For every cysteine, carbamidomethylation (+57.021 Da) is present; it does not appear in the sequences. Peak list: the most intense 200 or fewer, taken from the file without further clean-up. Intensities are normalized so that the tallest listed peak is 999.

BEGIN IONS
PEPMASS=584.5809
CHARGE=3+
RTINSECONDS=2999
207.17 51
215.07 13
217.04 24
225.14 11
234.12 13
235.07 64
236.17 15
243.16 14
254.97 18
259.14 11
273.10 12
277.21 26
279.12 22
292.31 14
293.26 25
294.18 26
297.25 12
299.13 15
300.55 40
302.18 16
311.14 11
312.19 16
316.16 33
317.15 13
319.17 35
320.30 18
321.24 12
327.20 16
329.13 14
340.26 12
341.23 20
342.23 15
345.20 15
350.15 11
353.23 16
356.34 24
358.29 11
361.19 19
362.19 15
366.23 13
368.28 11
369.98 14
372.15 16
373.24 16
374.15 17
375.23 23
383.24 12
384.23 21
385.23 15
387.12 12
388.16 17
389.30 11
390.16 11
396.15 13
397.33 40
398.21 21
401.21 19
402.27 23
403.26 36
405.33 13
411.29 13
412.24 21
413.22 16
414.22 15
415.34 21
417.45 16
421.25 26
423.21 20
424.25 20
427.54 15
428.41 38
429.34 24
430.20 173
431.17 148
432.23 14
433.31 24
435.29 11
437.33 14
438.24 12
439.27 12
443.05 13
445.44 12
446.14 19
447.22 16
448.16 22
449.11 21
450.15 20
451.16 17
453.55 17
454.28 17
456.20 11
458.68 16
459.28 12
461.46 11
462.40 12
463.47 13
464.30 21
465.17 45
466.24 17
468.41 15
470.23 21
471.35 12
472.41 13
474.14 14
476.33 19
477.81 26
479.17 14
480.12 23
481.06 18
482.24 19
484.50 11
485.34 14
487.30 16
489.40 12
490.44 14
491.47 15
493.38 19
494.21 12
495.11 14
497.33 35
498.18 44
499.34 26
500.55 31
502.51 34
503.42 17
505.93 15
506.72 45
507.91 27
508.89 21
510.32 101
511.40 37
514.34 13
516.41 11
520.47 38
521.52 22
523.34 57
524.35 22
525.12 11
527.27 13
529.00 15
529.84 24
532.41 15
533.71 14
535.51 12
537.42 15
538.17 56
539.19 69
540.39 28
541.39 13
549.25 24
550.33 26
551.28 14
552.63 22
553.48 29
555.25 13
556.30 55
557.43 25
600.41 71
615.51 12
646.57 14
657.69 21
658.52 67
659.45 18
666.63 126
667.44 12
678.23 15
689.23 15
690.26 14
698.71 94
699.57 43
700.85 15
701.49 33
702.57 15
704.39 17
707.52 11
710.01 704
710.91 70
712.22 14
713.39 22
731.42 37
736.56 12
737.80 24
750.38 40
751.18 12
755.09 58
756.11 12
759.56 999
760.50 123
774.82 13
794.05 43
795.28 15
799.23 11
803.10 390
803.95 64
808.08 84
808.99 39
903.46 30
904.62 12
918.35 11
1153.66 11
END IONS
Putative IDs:
1) FSVSCMHGDMPQAER | high
PTMs: only the fixed ones
Chemical formula: C71H110N22O24S3
Theoretical neutral mass: 1750.7225 Da
Mass error: -1.0 ppm
Share of listed intensity explained: 35%
Cleavages seen: 8 of 14
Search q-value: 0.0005
Protein match: Probable eukaryotic initiation factor 4A (TCDM_08391, V5ASE8)
Location: 286-300
Protein's organism: Trypanosoma cruzi
Measured neutral mass: 1750.721 Da
Matched peaks: 375.23 is y3 | 600.41 is y5 | 731.42 is y6 | 903.46 is y8 | 666.63 is y11(2+) | 710.01 is y12(2+) | 759.56 is y13(2+) | 803.10 is y14(2+) | 235.07 is b2 | 421.25 is b4 | 904.62 is y8 iso1

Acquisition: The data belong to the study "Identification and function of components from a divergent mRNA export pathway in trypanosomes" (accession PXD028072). The specimen is from Trypanosoma cruzi Dm28c. The sample: strain: Dm28c; treatment: pull-down bait TceIF4AIII. Protein cleavage by trypsin. Measured on LTQ Orbitrap XL ETD. Fragments were measured at unit resolution, so match them within 0.5 m/z.